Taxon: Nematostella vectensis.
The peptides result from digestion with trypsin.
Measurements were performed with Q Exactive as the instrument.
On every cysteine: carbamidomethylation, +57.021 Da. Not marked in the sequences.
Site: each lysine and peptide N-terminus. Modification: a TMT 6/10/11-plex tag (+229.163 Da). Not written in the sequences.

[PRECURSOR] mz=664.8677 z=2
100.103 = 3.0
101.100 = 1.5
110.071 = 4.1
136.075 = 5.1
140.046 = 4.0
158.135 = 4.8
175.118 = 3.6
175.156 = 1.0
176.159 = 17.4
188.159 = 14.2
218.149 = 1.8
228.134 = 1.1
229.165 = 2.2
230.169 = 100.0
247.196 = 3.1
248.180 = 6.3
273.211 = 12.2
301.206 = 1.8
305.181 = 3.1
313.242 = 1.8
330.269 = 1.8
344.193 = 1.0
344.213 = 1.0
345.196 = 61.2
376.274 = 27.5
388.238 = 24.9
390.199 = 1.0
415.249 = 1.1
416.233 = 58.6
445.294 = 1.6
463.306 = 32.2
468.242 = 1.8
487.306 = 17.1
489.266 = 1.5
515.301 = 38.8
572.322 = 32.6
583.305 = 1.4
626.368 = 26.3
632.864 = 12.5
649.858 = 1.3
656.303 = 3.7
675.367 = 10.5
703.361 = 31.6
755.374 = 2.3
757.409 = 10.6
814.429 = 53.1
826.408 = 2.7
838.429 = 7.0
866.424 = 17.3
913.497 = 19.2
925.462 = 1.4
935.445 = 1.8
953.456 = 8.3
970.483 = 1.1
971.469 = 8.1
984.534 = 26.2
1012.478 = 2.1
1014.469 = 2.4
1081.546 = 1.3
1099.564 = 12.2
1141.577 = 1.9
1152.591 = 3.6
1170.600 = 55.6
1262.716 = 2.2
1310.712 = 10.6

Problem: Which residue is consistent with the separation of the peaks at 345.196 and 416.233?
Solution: Gap of 71.037 observed, consistent with residue mass 71.037 for alanine (A).

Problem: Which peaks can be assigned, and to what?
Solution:
* 376.274 = y1
* 463.306 = y2
* 626.368 = y3
* 757.409 = y4
* 814.429 = y5
* 913.497 = y6
* 984.534 = y7
* 345.196 = b1
* 416.233 = b2
* 515.301 = b3
* 572.322 = b4
* 703.361 = b5
* 866.424 = b6
* 953.456 = b7
* 445.294 = y2-H2O
* 935.445 = b7-H2O
* 388.238 = a2
* 487.306 = a3
* 675.367 = a5
* 838.429 = a6
* 925.462 = a7
* 228.134 = int AVG
* 136.075 = Y immonium
* 230.169 = whole tag

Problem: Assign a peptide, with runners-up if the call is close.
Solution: DAVGMYSK, 0.99

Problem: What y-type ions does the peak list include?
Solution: y1, y2, y3, y4, y5, y6 and y7.

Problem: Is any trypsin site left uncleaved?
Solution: There are none.